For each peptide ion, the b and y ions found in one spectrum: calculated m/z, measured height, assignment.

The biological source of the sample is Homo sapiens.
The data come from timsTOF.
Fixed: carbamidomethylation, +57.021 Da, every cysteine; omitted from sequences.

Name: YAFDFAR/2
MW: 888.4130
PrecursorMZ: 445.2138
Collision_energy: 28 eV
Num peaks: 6
235.11 8 b2
246.16 11 y2
393.22 24 y3
508.25 17 y4
655.32 100 y5
726.36 33 y6

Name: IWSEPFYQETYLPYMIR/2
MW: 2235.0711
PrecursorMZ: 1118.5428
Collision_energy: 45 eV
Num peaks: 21
288.20 16 y2
300.17 30 b2
387.20 18 b3
419.24 11 y3
516.25 42 b4
582.31 10 y4
613.30 8 b5
679.36 100 y5
760.37 3 b6
792.44 41 y6
923.43 6 b7
955.51 11 y7
1051.49 6 b8
1056.55 20 y8
1180.53 10 b9
1185.60 10 y9
1281.58 4 b10
1313.66 9 y10
1444.64 9 b11
1476.72 9 y11
1557.73 9 b12

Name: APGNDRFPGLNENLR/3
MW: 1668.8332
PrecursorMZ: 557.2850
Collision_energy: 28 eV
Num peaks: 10
340.16 57 b4
456.75 67 y8^2+
513.26 77 b10^2+
608.33 27 y10^2+
611.29 50 b6
722.87 91 y12^2+
751.38 100 y13^2+
758.42 85 y6
799.91 64 y14^2+
1025.52 56 b10

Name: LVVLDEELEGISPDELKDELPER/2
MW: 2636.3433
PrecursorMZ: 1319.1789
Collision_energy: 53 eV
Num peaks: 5
643.34 40 y5
758.37 81 y6
1128.59 51 y9
1297.69 100 b12
1427.70 80 y12